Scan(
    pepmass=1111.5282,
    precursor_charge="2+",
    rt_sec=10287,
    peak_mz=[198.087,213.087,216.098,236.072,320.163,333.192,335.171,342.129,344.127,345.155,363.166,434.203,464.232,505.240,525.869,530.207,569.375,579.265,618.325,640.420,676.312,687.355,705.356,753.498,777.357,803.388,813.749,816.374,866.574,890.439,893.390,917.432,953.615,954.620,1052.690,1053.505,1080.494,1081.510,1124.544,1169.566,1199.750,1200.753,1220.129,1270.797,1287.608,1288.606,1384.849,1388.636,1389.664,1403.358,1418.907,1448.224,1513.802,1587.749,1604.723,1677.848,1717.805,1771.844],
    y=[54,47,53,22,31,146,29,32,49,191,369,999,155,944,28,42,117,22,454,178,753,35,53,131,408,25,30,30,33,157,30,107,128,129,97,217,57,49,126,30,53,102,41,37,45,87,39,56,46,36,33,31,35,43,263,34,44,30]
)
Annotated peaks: 434.203: b_4, 505.240: b_5, 676.312: y_5, 618.325: b_6, 777.357: y_6, 363.166: b_3, 1604.723: y_13, 1053.505: y_8, 345.155: b_3-H2O, 890.439: y_7, 464.232: y_3, 333.192: y_2, 1124.544: y_9, 917.432: b_9-H2O, 1080.494: b_10-H2O, 198.087: b_2-H2O, 705.356: b_7, 216.098: b_2, 344.127: internal-PDM, 213.087: internal-PD, 1287.608: y_10, 1717.805: y_14, 530.207: internal-PDMW, 335.171: a_3, 579.265: y_4
Candidate sequences:
1. [Carbamyl]-ATFAAISETYAYLTPDMWK (90%)
Calculated monoisotopic mass: 2221.0402 Da | Intensity explained: 76% | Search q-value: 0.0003 | Protein's organism: Nematostella vectensis | Neutral mass: 2221.042 Da | Order not fixed by the main ion series: A1-T2, E8-T9, W18-K19

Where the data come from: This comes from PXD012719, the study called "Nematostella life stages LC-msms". Species: Nematostella vectensis. The digest was prepared with trypsin. Instrument: Q Exactive; fragmentation: HCD.